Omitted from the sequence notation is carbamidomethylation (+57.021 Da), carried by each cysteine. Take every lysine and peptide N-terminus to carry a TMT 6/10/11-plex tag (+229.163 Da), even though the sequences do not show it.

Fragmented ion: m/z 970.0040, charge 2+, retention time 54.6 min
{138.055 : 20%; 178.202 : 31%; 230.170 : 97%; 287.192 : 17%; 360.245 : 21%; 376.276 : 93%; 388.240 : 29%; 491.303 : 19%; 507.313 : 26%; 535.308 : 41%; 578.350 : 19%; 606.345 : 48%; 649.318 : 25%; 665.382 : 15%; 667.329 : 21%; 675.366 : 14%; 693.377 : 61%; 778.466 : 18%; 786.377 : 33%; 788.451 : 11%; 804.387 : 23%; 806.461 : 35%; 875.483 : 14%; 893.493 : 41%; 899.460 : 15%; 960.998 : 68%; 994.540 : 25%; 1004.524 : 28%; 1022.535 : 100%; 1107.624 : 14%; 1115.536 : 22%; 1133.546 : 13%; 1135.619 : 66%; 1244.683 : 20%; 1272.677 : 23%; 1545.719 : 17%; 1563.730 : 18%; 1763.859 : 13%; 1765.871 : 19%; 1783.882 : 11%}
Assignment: none found
Precursor neutral mass: 1937.993 Da

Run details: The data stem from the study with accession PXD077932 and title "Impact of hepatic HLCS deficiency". Biological source: Mus musculus. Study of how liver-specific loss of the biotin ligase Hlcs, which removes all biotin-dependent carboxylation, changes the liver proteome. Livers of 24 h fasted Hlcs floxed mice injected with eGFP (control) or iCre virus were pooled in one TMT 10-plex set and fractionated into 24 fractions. The digest was prepared with trypsin. For these measurements the instrument was Orbitrap Fusion Lumos and fragmentation was done by HCD.